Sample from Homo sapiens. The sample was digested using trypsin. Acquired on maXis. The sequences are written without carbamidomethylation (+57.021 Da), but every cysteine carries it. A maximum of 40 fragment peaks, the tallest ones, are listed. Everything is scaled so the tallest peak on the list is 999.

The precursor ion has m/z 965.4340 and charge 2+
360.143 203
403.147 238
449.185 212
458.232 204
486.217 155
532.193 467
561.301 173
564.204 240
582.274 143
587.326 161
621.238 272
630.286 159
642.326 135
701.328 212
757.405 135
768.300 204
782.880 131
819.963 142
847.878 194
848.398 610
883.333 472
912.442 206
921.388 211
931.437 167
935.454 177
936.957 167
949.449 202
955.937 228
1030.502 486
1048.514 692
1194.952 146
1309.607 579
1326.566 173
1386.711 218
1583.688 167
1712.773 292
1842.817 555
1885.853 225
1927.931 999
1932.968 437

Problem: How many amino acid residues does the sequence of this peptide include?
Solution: A total of 17 residues.

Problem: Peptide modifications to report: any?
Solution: No modification to report.

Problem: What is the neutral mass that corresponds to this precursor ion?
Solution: From (m/z − 1.00728) × 2 we get 1928.853 Da.

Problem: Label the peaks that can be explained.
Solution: 449.185: y4, 564.204: y5 +D, 621.238: y6 +G, 768.300: y7 +F, 630.286: b5, 701.328: b6 +A, 848.398: b7 +F, 949.449: b8 +T, 1048.514: b9 +V, 1309.607: b11 +NF, 931.437: b8-H2O, 1030.502: b9-H2O, 847.878: b15-NH3 2+, 360.143: internal TEE, 403.147: internal GDTE

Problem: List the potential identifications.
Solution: LYHSEAFTVNFGDTEEA
Reliability: secure

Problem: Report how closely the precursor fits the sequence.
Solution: Expected m/z 965.4287; deviation +5.5 ppm.

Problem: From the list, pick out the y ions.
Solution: y4, y5, y6 and y7.